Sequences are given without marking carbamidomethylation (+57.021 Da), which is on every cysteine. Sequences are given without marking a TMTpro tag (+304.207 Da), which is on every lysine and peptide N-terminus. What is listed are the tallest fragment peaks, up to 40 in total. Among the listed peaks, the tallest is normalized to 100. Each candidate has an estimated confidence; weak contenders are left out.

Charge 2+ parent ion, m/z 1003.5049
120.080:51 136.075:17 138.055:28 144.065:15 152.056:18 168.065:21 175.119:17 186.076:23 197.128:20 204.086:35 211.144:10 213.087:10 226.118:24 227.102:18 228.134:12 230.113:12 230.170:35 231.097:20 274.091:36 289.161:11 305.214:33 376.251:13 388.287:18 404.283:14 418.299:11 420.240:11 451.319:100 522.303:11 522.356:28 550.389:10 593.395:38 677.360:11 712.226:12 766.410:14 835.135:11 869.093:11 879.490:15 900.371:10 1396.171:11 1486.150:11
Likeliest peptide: no peptide assigned

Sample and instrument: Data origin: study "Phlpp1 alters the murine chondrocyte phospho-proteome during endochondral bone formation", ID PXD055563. The sample was taken from Mus musculus. Cleavage enzyme: trypsin. The peptides were measured on Orbitrap Fusion Lumos.